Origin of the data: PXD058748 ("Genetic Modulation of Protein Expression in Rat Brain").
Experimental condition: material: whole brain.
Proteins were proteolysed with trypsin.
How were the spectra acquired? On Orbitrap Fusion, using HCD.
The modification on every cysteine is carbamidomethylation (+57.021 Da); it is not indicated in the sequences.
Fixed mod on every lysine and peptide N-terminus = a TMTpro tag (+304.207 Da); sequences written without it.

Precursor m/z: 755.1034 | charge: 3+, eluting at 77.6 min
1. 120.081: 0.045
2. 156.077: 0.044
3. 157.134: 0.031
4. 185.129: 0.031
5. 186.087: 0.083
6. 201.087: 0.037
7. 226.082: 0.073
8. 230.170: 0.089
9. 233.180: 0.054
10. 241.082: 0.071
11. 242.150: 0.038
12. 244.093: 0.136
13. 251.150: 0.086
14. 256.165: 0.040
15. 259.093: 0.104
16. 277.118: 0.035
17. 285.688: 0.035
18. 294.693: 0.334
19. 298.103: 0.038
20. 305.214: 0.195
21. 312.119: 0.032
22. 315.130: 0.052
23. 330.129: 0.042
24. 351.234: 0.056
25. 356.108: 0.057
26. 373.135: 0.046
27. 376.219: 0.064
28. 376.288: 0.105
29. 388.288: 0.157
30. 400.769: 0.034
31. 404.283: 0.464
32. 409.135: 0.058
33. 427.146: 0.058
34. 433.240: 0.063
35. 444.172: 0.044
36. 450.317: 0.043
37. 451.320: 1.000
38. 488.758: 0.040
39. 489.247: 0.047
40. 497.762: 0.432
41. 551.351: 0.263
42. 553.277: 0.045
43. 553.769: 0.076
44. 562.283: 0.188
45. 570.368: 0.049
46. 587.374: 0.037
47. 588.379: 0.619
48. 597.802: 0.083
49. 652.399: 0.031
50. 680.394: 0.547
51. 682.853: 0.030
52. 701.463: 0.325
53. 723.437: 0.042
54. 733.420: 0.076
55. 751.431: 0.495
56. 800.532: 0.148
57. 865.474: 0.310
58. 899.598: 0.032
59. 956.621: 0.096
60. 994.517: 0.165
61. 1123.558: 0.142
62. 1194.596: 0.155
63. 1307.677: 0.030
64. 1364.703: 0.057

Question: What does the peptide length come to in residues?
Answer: Residue count: 15.

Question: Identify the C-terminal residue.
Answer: The residue is lysine (K).

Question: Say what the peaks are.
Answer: 451.320 = y1+ | 588.379 = y2+ | 294.693 = y2++ | 701.463 = y3+ | 351.234 = y3++ | 800.532 = y4+ | 400.769 = y4++ | 899.598 = y5+ | 956.621 = y6+ | 404.283 = b1+ | 551.351 = b2+ | 680.394 = b3+ | 751.431 = b4+ | 865.474 = b5+ | 994.517 = b6+ | 1123.558 = b7+ | 1194.596 = b8+ | 1307.677 = b9+ | 1364.703 = b10+ | 570.368 = y2-H2O+ | 733.420 = b4-H2O+ | 376.288 = a1+ | 652.399 = a3+ | 723.437 = a4+ | 157.134 = AL-CO internal | 185.129 = AL internal | 186.087 = AN internal | 201.087 = EA internal | 226.082 = NE-H2O internal | 241.082 = EE-H2O internal | 242.150 = ALG internal | 244.093 = NE internal | 251.150 = LH internal | 256.165 = GVV internal | 259.093 = EE internal | 277.118 = FE internal | 312.119 = EEA-H2O internal | 315.130 = EAN internal | 330.129 = EEA internal | 373.135 = NEE internal | 444.172 = EANE internal | 120.081 = immonium F | 305.214 = cleaved tag

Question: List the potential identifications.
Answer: VFEANEEALGVVLHK
ID confidence: high

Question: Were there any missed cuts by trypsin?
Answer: Count: 0.

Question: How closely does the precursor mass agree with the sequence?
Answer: The computed m/z is 755.1029; the error is therefore +0.6 ppm.